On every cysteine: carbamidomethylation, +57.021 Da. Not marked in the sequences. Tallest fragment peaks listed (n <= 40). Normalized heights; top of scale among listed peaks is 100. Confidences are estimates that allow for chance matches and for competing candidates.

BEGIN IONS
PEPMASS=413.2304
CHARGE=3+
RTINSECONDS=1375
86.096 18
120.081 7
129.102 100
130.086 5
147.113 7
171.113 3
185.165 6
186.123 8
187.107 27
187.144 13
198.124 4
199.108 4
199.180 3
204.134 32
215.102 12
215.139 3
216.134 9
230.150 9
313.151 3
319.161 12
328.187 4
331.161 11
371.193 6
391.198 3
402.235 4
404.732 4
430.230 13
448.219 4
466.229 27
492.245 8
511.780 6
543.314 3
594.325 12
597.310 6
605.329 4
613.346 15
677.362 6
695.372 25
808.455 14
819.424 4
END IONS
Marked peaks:
147.113	y(1)
204.134	y(2)
319.161	y(3)
466.229	y(4)
594.325	y(5)
695.372	y(6)
808.455	y(7)
404.732	y(7)^2+
511.780	y(9)^2+
216.134	b(2)
331.161	b(3)
430.230	b(4)
543.314	b(5)
129.102	y(1)-H2O
130.086	y(1)-NH3
186.123	y(2)-H2O
187.107	y(2)-NH3
448.219	y(4)-H2O
677.362	y(6)-H2O
198.124	b(2)-H2O
199.108	b(2)-NH3
313.151	b(3)-H2O
402.235	a(4)
187.144	int IT-CO
215.102	int DV
215.139	int IT
230.150	int TK
328.187	int DVI
391.198	int KFD
492.245	int TKFD
86.096	immonium L/I
120.081	immonium F
Candidate peptides:
#1 SKDVITKFDGK	99%
Modifications: none
Stretches of unproven order: S1-K2

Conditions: Species: Prevotella intermedia ATCC 25611 = DSM 20706. Sample conditions: strain: ATCC 25611. Protein digestion was performed with trypsin. The peptides were measured on Orbitrap Fusion Lumos.